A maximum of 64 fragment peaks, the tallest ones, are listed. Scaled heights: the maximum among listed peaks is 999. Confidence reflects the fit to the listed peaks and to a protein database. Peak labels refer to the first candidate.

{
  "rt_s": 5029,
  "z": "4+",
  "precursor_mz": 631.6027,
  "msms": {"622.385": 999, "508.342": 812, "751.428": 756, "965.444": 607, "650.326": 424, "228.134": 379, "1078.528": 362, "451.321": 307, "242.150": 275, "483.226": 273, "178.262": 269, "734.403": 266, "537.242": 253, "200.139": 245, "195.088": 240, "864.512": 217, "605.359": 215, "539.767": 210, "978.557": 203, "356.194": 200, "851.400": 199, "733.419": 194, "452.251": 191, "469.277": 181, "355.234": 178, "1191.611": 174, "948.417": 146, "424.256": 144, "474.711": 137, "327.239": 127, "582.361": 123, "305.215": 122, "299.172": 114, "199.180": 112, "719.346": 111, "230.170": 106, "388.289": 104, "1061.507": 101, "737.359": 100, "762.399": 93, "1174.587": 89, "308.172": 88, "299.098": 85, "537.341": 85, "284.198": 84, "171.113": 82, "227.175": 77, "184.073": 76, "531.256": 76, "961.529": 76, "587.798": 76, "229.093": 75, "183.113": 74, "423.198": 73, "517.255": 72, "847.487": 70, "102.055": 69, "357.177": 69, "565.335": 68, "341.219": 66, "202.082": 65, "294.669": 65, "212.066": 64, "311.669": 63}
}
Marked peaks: 622.385: y3, 508.342: y2, 751.428: y4, 965.444: b9, 650.326: b6, 228.134: int(NI), 1078.528: b10, 451.321: y1, 242.150: int(IGA), 483.226: b9^2, 734.403: y4-NH3, 537.242: b5, 200.139: int(NI-CO), 195.088: b2, 864.512: y5, 605.359: y3-NH3, 539.767: b10^2, 978.557: y6, 356.194: int(GAIN), 851.400: b8, 733.419: y4-H2O, 355.234: int(LIGA), 1191.611: b11, 948.417: b9-NH3, 474.711: b9-NH3^2, 305.215: cleaved tag, 299.172: int(AIN), 199.180: int(LL-CO), 719.346: b7-H2O, 1061.507: b10-NH3, 737.359: b7, 1174.587: b11-NH3, 308.172: b3, 284.198: int(LIG), 171.113: int(IG), 227.175: int(LL), 184.073: int(SN-H2O), 531.256: b10-NH3^2, 961.529: y6-NH3, 587.798: b11-NH3^2, 229.093: int(NN), 423.198: b4, 847.487: y5-NH3, 102.055: imm(E), 357.177: int(NIE), 341.219: int(NLL), 202.082: int(SN)
ID: GHLDNISNNLLIGAINIENGK(tmtpro) (confidence 99%)
PTMs: a TMTpro tag on K21
Molecular formula: C103[13C]7H184N30[15N]2O35
Calculated monoisotopic mass: 2522.3777 Da
Explained intensity: 84%
Bonds covered: 16 of 20
Protein match: Aconitate hydratase, mitochondrial (Aco2, Q99KI0)
Organism: Mus musculus

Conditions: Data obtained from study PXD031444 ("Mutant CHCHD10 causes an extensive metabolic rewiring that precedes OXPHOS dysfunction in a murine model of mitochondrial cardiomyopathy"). The sample was prepared from Mus musculus. Conditions of this sample: material: heart. Protein cleavage by trypsin. Instrument and fragmentation method: Orbitrap Fusion Lumos, HCD.